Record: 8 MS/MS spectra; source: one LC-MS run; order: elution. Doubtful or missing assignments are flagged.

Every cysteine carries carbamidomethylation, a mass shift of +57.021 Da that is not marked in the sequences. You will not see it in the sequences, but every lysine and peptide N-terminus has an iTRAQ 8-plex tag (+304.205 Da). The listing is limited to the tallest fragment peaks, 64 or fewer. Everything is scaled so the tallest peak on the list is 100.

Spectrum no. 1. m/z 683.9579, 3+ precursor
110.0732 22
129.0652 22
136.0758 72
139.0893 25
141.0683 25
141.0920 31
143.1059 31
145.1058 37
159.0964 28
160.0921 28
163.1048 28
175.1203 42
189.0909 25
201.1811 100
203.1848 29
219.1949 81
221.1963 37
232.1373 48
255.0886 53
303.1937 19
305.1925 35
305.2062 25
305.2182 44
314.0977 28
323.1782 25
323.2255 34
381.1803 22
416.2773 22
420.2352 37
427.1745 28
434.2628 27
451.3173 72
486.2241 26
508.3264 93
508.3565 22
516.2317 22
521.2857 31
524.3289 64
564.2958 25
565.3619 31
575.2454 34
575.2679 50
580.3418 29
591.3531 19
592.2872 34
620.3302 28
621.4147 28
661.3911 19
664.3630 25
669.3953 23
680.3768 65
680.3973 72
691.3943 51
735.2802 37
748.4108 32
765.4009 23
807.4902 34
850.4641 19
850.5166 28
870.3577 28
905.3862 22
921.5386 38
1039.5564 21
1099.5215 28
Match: N(deam)GN(deam)YDTSSGLCPMDGR
Chance of being right: 70%
Alternatives: something unlisted (prob. 30%)
Identified fragments:
110.0732 22 n/a
129.0652 22 n/a
136.0758 72 imm. Y
139.0893 25 n/a
141.0683 25 n/a
141.0920 31 n/a
143.1059 31 n/a
145.1058 37 n/a
159.0964 28 n/a
160.0921 28 n/a
163.1048 28 n/a
175.1203 42 y1
189.0909 25 n/a
201.1811 100 n/a
203.1848 29 n/a
219.1949 81 n/a
221.1963 37 n/a
232.1373 48 y2
255.0886 53 n/a
303.1937 19 n/a
305.1925 35 n/a
305.2062 25 n/a
305.2182 44 n/a
314.0977 28 n/a
323.1782 25 n/a
323.2255 34 n/a
381.1803 22 n/a
416.2773 22 n/a
420.2352 37 b1
427.1745 28 n/a
434.2628 27 n/a
451.3173 72 n/a
486.2241 26 n/a
508.3264 93 n/a
508.3565 22 n/a
516.2317 22 n/a
521.2857 31 n/a
524.3289 64 n/a
564.2958 25 a3
565.3619 31 n/a
575.2454 34 n/a
575.2679 50 y5
580.3418 29 n/a
591.3531 19 n/a
592.2872 34 b3
620.3302 28 n/a
621.4147 28 n/a
661.3911 19 n/a
664.3630 25 n/a
669.3953 23 n/a
680.3768 65 n/a
680.3973 72 n/a
691.3943 51 n/a
735.2802 37 y6
748.4108 32 n/a
765.4009 23 n/a
807.4902 34 n/a
850.4641 19 n/a
850.5166 28 n/a
870.3577 28 b5
905.3862 22 y8
921.5386 38 n/a
1039.5564 21 n/a
1099.5215 28 n/a

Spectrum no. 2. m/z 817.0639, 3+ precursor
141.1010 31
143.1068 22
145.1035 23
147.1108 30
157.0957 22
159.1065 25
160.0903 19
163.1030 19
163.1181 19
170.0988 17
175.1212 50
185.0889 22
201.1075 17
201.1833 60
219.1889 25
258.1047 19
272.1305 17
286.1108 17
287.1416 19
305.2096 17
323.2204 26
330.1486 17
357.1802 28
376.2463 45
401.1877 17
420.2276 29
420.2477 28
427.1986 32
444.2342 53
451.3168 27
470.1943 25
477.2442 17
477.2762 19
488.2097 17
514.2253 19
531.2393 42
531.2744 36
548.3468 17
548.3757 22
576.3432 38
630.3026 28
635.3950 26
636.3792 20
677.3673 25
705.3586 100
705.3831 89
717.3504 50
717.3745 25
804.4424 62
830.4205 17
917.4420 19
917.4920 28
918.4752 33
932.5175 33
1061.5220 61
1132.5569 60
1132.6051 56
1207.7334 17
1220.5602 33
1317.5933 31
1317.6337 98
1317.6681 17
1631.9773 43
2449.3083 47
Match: N(deam)GVEVQEAPSSESISVSPGDR
Chance of being right: 98%
Mods: deamidation on N1; Mass error: -9.1 ppm; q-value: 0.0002
Identified fragments:
141.1010 31 n/a
143.1068 22 n/a
145.1035 23 n/a
147.1108 30 n/a
157.0957 22 n/a
159.1065 25 n/a
160.0903 19 n/a
163.1030 19 n/a
163.1181 19 n/a
170.0988 17 n/a
175.1212 50 y1
185.0889 22 n/a
201.1075 17 n/a
201.1833 60 n/a
219.1889 25 n/a
258.1047 19 n/a
272.1305 17 y2-H2O
286.1108 17 n/a
287.1416 19 n/a
305.2096 17 n/a
323.2204 26 n/a
330.1486 17 n/a
357.1802 28 internal EVQ
376.2463 45 n/a
401.1877 17 n/a
420.2276 29 n/a
420.2477 28 b1
427.1986 32 y4-NH3
444.2342 53 n/a
451.3168 27 n/a
470.1943 25 n/a
477.2442 17 n/a
477.2762 19 n/a
488.2097 17 n/a
514.2253 19 y5-NH3
531.2393 42 n/a
531.2744 36 n/a
548.3468 17 n/a
548.3757 22 n/a
576.3432 38 n/a
630.3026 28 n/a
635.3950 26 n/a
636.3792 20 n/a
677.3673 25 n/a
705.3586 100 n/a
705.3831 89 b4
717.3504 50 y7
717.3745 25 n/a
804.4424 62 b5
830.4205 17 y8
917.4420 19 n/a
917.4920 28 n/a
918.4752 33 n/a
932.5175 33 b6
1061.5220 61 b7
1132.5569 60 b8
1132.6051 56 n/a
1207.7334 17 n/a
1220.5602 33 y12
1317.5933 31 n/a
1317.6337 98 y13
1317.6681 17 n/a
1631.9773 43 n/a
2449.3083 47 n/a

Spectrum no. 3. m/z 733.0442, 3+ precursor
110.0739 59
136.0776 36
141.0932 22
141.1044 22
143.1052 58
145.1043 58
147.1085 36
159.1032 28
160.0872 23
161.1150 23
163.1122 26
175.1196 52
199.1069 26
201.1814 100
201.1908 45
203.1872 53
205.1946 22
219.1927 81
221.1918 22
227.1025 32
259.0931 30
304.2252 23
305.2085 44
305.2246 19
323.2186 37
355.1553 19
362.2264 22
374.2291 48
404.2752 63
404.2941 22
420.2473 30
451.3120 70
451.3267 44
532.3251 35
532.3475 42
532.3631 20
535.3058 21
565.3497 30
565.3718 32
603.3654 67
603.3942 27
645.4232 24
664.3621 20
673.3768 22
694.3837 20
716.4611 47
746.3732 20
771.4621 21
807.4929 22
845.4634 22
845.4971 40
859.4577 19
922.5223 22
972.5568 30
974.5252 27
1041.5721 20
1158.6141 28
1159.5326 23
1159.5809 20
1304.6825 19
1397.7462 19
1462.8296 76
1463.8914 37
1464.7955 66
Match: VQALEEAN(deam)N(deam)DLENK
Chance of being right: 50%
Alternatives: VQALEEAN(deam)NDLENK isolated at M+1 (prob. 10%); something unlisted (prob. 40%)
Identified fragments, assuming the first:
110.0739 59 n/a
136.0776 36 n/a
141.0932 22 n/a
141.1044 22 n/a
143.1052 58 n/a
145.1043 58 n/a
147.1085 36 n/a
159.1032 28 n/a
160.0872 23 n/a
161.1150 23 n/a
163.1122 26 n/a
175.1196 52 n/a
199.1069 26 n/a
201.1814 100 n/a
201.1908 45 n/a
203.1872 53 n/a
205.1946 22 n/a
219.1927 81 n/a
221.1918 22 n/a
227.1025 32 n/a
259.0931 30 n/a
304.2252 23 n/a
305.2085 44 n/a
305.2246 19 n/a
323.2186 37 n/a
355.1553 19 n/a
362.2264 22 n/a
374.2291 48 n/a
404.2752 63 b1
404.2941 22 n/a
420.2473 30 n/a
451.3120 70 y1
451.3267 44 n/a
532.3251 35 n/a
532.3475 42 b2
532.3631 20 n/a
535.3058 21 n/a
565.3497 30 n/a
565.3718 32 y2
603.3654 67 b3
603.3942 27 n/a
645.4232 24 n/a
664.3621 20 n/a
673.3768 22 n/a
694.3837 20 n/a
716.4611 47 b4
746.3732 20 n/a
771.4621 21 n/a
807.4929 22 y4
845.4634 22 n/a
845.4971 40 b5
859.4577 19 n/a
922.5223 22 y5
972.5568 30 n/a
974.5252 27 n/a
1041.5721 20 n/a
1158.6141 28 n/a
1159.5326 23 n/a
1159.5809 20 n/a
1304.6825 19 n/a
1397.7462 19 n/a
1462.8296 76 n/a
1463.8914 37 n/a
1464.7955 66 n/a

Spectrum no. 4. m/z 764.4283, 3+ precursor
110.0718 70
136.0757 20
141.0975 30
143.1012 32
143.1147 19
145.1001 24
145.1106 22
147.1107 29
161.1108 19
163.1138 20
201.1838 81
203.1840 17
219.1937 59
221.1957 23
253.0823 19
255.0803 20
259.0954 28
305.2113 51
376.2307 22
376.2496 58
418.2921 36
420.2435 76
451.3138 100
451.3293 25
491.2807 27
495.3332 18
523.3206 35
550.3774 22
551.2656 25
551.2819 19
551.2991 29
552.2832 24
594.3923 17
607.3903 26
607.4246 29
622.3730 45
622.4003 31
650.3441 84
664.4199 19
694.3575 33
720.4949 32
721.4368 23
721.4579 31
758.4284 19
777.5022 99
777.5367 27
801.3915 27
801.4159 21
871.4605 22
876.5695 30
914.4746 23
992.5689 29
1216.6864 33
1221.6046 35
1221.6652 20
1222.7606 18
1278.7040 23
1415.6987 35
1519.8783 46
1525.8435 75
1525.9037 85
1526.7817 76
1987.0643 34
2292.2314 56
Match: AFVVVGDNN(deam)GHVGLGVK
Chance of being right: 85%
Alternatives: AFVVVGDN(deam)NGHVGLGVK (prob. 10%)
Mods: deamidation on N9; Mass error: -11.5 ppm
Identified fragments, assuming the first:
110.0718 70 imm. H
136.0757 20 n/a
141.0975 30 n/a
143.1012 32 n/a
143.1147 19 n/a
145.1001 24 n/a
145.1106 22 n/a
147.1107 29 n/a
161.1108 19 n/a
163.1138 20 n/a
201.1838 81 n/a
203.1840 17 n/a
219.1937 59 n/a
221.1957 23 n/a
253.0823 19 n/a
255.0803 20 n/a
259.0954 28 n/a
305.2113 51 whole tag
376.2307 22 n/a
376.2496 58 b1
418.2921 36 n/a
420.2435 76 n/a
451.3138 100 y1
451.3293 25 n/a
491.2807 27 n/a
495.3332 18 n/a
523.3206 35 b2
550.3774 22 y2
551.2656 25 n/a
551.2819 19 n/a
551.2991 29 n/a
552.2832 24 n/a
594.3923 17 a3
607.3903 26 n/a
607.4246 29 n/a
622.3730 45 n/a
622.4003 31 n/a
650.3441 84 n/a
664.4199 19 n/a
694.3575 33 n/a
720.4949 32 y4
721.4368 23 n/a
721.4579 31 b4
758.4284 19 precursor-H2O+++
777.5022 99 y5
777.5367 27 n/a
801.3915 27 n/a
801.4159 21 n/a
871.4605 22 b15++
876.5695 30 y6
914.4746 23 n/a
992.5689 29 b7
1216.6864 33 n/a
1221.6046 35 n/a
1221.6652 20 b9
1222.7606 18 n/a
1278.7040 23 n/a
1415.6987 35 b11
1519.8783 46 n/a
1525.8435 75 n/a
1525.9037 85 n/a
1526.7817 76 n/a
1987.0643 34 n/a
2292.2314 56 n/a

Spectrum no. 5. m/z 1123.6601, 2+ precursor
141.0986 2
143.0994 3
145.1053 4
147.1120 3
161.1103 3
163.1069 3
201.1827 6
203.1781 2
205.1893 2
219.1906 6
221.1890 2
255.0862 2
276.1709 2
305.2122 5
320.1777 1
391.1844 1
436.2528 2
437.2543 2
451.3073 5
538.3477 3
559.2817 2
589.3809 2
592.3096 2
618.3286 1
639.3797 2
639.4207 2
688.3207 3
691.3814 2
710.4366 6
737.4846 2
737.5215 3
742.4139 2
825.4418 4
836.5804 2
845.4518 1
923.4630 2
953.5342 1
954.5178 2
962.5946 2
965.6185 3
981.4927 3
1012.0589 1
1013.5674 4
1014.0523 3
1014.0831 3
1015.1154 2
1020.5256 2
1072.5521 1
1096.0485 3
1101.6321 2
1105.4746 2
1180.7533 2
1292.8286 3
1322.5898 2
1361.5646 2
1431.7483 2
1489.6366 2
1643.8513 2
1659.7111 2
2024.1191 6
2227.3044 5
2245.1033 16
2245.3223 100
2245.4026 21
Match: KVETLLQ(deam)DATSK
Chance of being right: 25%
Alternatives: KVETLLQDATSK isolated at M+1 (prob. 20%); something unlisted (prob. 55%)
Identified fragments, assuming the first:
141.0986 2 n/a
143.0994 3 n/a
145.1053 4 n/a
147.1120 3 n/a
161.1103 3 n/a
163.1069 3 n/a
201.1827 6 n/a
203.1781 2 n/a
205.1893 2 n/a
219.1906 6 n/a
221.1890 2 n/a
255.0862 2 n/a
276.1709 2 n/a
305.2122 5 whole tag
320.1777 1 n/a
391.1844 1 n/a
436.2528 2 n/a
437.2543 2 n/a
451.3073 5 n/a
538.3477 3 y2
559.2817 2 n/a
589.3809 2 n/a
592.3096 2 n/a
618.3286 1 n/a
639.3797 2 n/a
639.4207 2 n/a
688.3207 3 n/a
691.3814 2 n/a
710.4366 6 y4
737.4846 2 n/a
737.5215 3 b1
742.4139 2 n/a
825.4418 4 n/a
836.5804 2 b2
845.4518 1 n/a
923.4630 2 n/a
953.5342 1 n/a
954.5178 2 y6
962.5946 2 n/a
965.6185 3 b3
981.4927 3 n/a
1012.0589 1 n/a
1013.5674 4 n/a
1014.0523 3 n/a
1014.0831 3 n/a
1015.1154 2 n/a
1020.5256 2 n/a
1072.5521 1 n/a
1096.0485 3 n/a
1101.6321 2 n/a
1105.4746 2 n/a
1180.7533 2 n/a
1292.8286 3 b6
1322.5898 2 n/a
1361.5646 2 n/a
1431.7483 2 n/a
1489.6366 2 n/a
1643.8513 2 n/a
1659.7111 2 n/a
2024.1191 6 n/a
2227.3044 5 n/a
2245.1033 16 n/a
2245.3223 100 n/a
2245.4026 21 n/a

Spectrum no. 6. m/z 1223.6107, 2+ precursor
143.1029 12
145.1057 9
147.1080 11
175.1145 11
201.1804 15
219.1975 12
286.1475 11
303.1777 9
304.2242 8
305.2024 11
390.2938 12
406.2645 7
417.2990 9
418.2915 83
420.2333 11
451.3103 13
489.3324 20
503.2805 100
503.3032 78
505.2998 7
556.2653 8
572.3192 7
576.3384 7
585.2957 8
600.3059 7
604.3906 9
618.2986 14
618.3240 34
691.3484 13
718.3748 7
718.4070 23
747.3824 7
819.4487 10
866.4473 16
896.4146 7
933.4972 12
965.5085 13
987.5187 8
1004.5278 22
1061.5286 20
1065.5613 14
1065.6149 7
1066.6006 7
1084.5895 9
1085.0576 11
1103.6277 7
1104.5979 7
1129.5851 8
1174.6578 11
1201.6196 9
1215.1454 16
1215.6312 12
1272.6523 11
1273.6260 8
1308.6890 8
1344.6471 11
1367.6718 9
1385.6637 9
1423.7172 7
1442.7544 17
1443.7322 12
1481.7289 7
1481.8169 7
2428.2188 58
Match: IANDTNAGLGSYVFTN(deam)SIQR
Chance of being right: 99%
Mods: deamidation on N16; Mass error: -15.3 ppm; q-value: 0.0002
Identified fragments:
143.1029 12 n/a
145.1057 9 n/a
147.1080 11 n/a
175.1145 11 n/a
201.1804 15 n/a
219.1975 12 n/a
286.1475 11 y2-NH3
303.1777 9 y2
304.2242 8 n/a
305.2024 11 n/a
390.2938 12 n/a
406.2645 7 n/a
417.2990 9 n/a
418.2915 83 b1
420.2333 11 n/a
451.3103 13 n/a
489.3324 20 b2
503.2805 100 n/a
503.3032 78 y4
505.2998 7 n/a
556.2653 8 n/a
572.3192 7 n/a
576.3384 7 n/a
585.2957 8 n/a
600.3059 7 y5-H2O
604.3906 9 n/a
618.2986 14 n/a
618.3240 34 y5
691.3484 13 n/a
718.3748 7 n/a
718.4070 23 b4
747.3824 7 n/a
819.4487 10 b5
866.4473 16 y7
896.4146 7 n/a
933.4972 12 b6
965.5085 13 y8
987.5187 8 b7-NH3
1004.5278 22 b7
1061.5286 20 n/a
1065.5613 14 n/a
1065.6149 7 n/a
1066.6006 7 n/a
1084.5895 9 n/a
1085.0576 11 n/a
1103.6277 7 n/a
1104.5979 7 n/a
1129.5851 8 n/a
1174.6578 11 b9
1201.6196 9 n/a
1215.1454 16 n/a
1215.6312 12 n/a
1272.6523 11 n/a
1273.6260 8 n/a
1308.6890 8 n/a
1344.6471 11 n/a
1367.6718 9 y12-H2O
1385.6637 9 n/a
1423.7172 7 n/a
1442.7544 17 y13
1443.7322 12 n/a
1481.7289 7 b12
1481.8169 7 n/a
2428.2188 58 n/a

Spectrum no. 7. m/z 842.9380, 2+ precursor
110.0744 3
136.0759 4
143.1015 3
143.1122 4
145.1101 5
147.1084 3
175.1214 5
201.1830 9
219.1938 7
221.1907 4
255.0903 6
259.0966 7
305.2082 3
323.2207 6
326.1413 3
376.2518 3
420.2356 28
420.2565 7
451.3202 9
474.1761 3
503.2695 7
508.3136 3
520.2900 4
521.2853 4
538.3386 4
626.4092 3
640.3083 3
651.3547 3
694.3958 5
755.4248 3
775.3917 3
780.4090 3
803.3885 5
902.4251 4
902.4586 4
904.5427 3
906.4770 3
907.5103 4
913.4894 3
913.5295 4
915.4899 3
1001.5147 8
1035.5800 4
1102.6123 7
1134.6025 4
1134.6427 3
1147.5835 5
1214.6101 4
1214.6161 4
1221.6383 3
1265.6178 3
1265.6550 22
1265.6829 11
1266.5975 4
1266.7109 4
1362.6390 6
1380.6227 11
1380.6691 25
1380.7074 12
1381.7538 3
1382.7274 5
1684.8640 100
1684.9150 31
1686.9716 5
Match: N(deam)MVESLSVPTFR
Chance of being right: 50%
Alternatives: DMYNEIRRQR (prob. 5%); something unlisted (prob. 45%)
Identified fragments, assuming the first:
110.0744 3 n/a
136.0759 4 n/a
143.1015 3 n/a
143.1122 4 n/a
145.1101 5 n/a
147.1084 3 n/a
175.1214 5 y1
201.1830 9 n/a
219.1938 7 n/a
221.1907 4 n/a
255.0903 6 n/a
259.0966 7 n/a
305.2082 3 n/a
323.2207 6 n/a
326.1413 3 n/a
376.2518 3 n/a
420.2356 28 b1
420.2565 7 n/a
451.3202 9 n/a
474.1761 3 n/a
503.2695 7 y4-NH3
508.3136 3 n/a
520.2900 4 y4
521.2853 4 n/a
538.3386 4 n/a
626.4092 3 n/a
640.3083 3 n/a
651.3547 3 n/a
694.3958 5 n/a
755.4248 3 n/a
775.3917 3 n/a
780.4090 3 n/a
803.3885 5 n/a
902.4251 4 n/a
902.4586 4 n/a
904.5427 3 n/a
906.4770 3 n/a
907.5103 4 n/a
913.4894 3 n/a
913.5295 4 n/a
915.4899 3 n/a
1001.5147 8 n/a
1035.5800 4 n/a
1102.6123 7 n/a
1134.6025 4 y10
1134.6427 3 n/a
1147.5835 5 b8-H2O
1214.6101 4 n/a
1214.6161 4 n/a
1221.6383 3 n/a
1265.6178 3 n/a
1265.6550 22 y11
1265.6829 11 n/a
1266.5975 4 n/a
1266.7109 4 n/a
1362.6390 6 n/a
1380.6227 11 n/a
1380.6691 25 n/a
1380.7074 12 n/a
1381.7538 3 n/a
1382.7274 5 n/a
1684.8640 100 n/a
1684.9150 31 n/a
1686.9716 5 n/a

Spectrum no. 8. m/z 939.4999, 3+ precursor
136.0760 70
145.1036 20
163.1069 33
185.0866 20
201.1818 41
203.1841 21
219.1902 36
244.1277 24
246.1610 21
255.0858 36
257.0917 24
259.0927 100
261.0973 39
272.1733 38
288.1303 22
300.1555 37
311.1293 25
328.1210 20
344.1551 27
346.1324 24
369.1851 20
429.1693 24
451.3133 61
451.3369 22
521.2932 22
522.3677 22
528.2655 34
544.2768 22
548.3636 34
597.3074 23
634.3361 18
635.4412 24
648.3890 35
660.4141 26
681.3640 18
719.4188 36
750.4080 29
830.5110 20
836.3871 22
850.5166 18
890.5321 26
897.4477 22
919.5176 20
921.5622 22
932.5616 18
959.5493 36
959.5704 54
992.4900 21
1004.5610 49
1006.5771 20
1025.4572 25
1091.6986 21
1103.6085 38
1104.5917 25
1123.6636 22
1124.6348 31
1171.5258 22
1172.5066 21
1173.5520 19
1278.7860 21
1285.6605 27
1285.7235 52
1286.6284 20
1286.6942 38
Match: ILEGLEYYPSGSVVDGLAAAFLAR isolated at M+1
Chance of being right: 65%
Alternatives: something unlisted (prob. 35%)
Identified fragments:
136.0760 70 imm. Y
145.1036 20 n/a
163.1069 33 n/a
185.0866 20 n/a
201.1818 41 n/a
203.1841 21 n/a
219.1902 36 n/a
244.1277 24 n/a
246.1610 21 n/a
255.0858 36 n/a
257.0917 24 n/a
259.0927 100 n/a
261.0973 39 n/a
272.1733 38 n/a
288.1303 22 n/a
300.1555 37 n/a
311.1293 25 n/a
328.1210 20 n/a
344.1551 27 n/a
346.1324 24 n/a
369.1851 20 n/a
429.1693 24 n/a
451.3133 61 n/a
451.3369 22 n/a
521.2932 22 n/a
522.3677 22 n/a
528.2655 34 n/a
544.2768 22 n/a
548.3636 34 n/a
597.3074 23 n/a
634.3361 18 n/a
635.4412 24 n/a
648.3890 35 y6
660.4141 26 b3
681.3640 18 n/a
719.4188 36 y7
750.4080 29 n/a
830.5110 20 n/a
836.3871 22 n/a
850.5166 18 n/a
890.5321 26 n/a
897.4477 22 n/a
919.5176 20 n/a
921.5622 22 n/a
932.5616 18 n/a
959.5493 36 n/a
959.5704 54 b6
992.4900 21 n/a
1004.5610 49 y10
1006.5771 20 n/a
1025.4572 25 n/a
1091.6986 21 n/a
1103.6085 38 y11
1104.5917 25 n/a
1123.6636 22 n/a
1124.6348 31 n/a
1171.5258 22 n/a
1172.5066 21 n/a
1173.5520 19 n/a
1278.7860 21 n/a
1285.6605 27 n/a
1285.7235 52 b8
1286.6284 20 n/a
1286.6942 38 n/a

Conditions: The sample originates from Arachis hypogaea. Conditions of this sample: run type: fraction series; material: shell; extract: high-pH reversed-phase peptide fraction; itraq channels: mixed treatment conditions. The protein sample was treated with trypsin for digestion. Spectrometer: TripleTOF 5600.